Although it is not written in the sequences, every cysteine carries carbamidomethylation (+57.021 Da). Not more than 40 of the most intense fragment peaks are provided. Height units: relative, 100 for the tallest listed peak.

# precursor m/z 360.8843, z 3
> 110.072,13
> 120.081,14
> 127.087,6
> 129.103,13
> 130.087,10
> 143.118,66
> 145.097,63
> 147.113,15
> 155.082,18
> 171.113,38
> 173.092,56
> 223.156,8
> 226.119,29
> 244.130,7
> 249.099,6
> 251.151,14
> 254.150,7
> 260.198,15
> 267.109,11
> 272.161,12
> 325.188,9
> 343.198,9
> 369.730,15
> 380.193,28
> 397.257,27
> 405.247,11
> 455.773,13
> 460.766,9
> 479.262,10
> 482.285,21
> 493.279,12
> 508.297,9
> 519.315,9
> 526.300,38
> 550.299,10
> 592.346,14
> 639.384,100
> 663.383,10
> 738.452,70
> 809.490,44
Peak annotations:
ion	m/z
y1	147.113
y2	260.198
y3	397.257
y4	526.300
y5	639.384
y6	738.452
y6++	369.730
y7	809.490
y7++	405.247
y8++	455.773
b2	171.113
b3	272.161
b4	343.198
y1-H2O	129.103
y1-NH3	130.087
y9-H2O++	482.285
b3-H2O	254.150
b4-H2O	325.188
a2	143.118
int AT-CO	145.097
int AT-H2O	155.082
int AT	173.092
int HI-CO	223.156
int ATA-H2O	226.119
int ATA	244.130
int EH-H2O	249.099
int HI	251.151
int EH	267.109
int LEH	380.193
int VLEH	479.262
int LEHI	493.279
imm H	110.072
ID: VATAVLEHIK - high
Elemental formula: C49H85N13O14
Monoisotopic mass: 1079.6339 Da
Explained intensity: 91%
Source protein: Sec1 family domain-containing protein 1 (SCFD1, Q8WVM8)
Residues: 405-414
Species: Homo sapiens
Neutral mass: 1079.631 Da

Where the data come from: The sample was taken from Homo sapiens. Spectra were acquired by HCD fragmentation.